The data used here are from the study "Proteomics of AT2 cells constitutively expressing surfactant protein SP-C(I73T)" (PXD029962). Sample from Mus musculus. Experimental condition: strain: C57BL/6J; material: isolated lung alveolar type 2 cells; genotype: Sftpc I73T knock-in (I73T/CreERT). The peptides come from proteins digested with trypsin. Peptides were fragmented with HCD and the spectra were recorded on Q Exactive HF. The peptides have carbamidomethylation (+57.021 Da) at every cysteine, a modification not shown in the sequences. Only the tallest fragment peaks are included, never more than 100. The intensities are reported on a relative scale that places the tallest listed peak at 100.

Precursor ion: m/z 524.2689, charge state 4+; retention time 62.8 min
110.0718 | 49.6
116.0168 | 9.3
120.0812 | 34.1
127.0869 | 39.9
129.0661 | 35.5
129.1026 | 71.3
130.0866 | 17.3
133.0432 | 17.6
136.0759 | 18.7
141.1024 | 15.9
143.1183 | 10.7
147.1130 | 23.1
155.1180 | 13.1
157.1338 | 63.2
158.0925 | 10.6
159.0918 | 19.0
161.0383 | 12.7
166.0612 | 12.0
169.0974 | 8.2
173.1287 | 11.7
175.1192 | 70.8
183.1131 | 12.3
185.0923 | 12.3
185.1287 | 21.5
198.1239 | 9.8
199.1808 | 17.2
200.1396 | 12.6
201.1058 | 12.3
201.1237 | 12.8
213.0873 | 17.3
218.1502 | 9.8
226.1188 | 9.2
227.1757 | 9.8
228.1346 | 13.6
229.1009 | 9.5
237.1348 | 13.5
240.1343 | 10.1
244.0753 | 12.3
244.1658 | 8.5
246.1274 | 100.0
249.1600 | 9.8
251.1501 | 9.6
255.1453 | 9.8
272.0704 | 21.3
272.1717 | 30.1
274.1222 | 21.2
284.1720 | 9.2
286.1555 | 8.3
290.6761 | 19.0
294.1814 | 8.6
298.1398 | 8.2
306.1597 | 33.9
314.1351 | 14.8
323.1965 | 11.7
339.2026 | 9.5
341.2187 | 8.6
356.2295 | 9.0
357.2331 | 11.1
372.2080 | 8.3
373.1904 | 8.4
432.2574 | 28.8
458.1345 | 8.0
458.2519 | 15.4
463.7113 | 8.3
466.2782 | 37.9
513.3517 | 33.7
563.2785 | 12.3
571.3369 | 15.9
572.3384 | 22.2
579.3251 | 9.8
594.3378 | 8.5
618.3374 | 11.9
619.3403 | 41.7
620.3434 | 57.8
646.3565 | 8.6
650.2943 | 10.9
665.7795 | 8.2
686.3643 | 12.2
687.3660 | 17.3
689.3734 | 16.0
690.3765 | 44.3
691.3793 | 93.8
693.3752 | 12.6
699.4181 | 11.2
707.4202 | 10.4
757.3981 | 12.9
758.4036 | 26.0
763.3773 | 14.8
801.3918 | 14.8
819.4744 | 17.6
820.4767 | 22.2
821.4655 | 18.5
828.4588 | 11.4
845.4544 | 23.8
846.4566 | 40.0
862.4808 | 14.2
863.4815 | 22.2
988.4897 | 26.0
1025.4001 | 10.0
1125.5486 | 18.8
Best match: CIVAPDTVIHCEGEPIKR (confidence 90%)
Elemental formula: C89H148N26O28S2; Calculated mass: 2093.0398 Da; Error: +3.2 ppm; Explained intensity: 21%; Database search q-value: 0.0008; Species: Mus musculus; Measured neutral mass: 2093.046 Da
Peak annotations:
110.0718 → immonium H
133.0432 → a1
158.0925 → y1-NH3
175.1192 → y1
200.1396 → y3-NH3²⁺
246.1274 → a2
274.1222 → b2
314.1351 → internal PDT
373.1904 → b3
513.3517 → y4
563.2785 → y9²⁺
699.4181 → y6
828.4588 → y7
988.4897 → y8
1125.5486 → y9